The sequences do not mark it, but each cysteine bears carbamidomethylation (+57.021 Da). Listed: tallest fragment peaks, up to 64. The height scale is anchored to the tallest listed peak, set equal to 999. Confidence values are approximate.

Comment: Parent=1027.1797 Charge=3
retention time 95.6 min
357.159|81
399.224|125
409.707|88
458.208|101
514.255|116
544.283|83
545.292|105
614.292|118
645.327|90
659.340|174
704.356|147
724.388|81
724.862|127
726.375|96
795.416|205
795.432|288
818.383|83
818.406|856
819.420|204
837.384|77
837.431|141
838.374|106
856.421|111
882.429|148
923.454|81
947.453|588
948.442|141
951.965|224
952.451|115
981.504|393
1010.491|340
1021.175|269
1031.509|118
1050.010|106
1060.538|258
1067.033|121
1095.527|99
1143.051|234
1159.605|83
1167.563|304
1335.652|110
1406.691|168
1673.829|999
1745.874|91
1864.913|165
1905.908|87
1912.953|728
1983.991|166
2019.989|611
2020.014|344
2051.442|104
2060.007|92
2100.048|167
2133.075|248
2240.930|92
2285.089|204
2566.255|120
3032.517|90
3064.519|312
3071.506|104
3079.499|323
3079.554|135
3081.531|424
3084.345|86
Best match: TSPIDPLAWDAPAAPQMTGVLEPNDTLMK (very high, 99%)
Modifications: none
Bonds covered: 15 of 28
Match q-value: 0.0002
Precursor neutral mass: 3078.517 Da
Order taken from the database: T1-I4, P6-L7, P12-A13, P15-Q16, T18-G19, P23-K29
Identified fragments: 818.41 (y7); 409.71 (y7^2); 947.45 (y8); 1060.54 (y9); 1159.61 (y10); 659.34 (y12^2); 724.86 (y13^2); 1673.83 (y15); 1912.95 (y18); 1983.99 (y19); 1050.01 (y20^2); 2285.09 (y21); 1143.05 (y21^2); 2566.26 (y24); 399.22 (b4); 514.26 (b5); 724.39 (b7); 795.43 (b8); 981.50 (b9); 1167.56 (b11); 1335.65 (b13); 1406.69 (b14); 2019.99 (b20); 2133.08 (b21); 1021.18 (parent-H2O^3); 3079.50 (parent); 357.16 (PQM internal); 458.21 (PQMT internal)

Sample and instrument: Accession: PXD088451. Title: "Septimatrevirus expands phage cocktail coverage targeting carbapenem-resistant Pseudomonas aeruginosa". The peptides result from digestion with trypsin. Mass spectrometer used: timsTOF HT.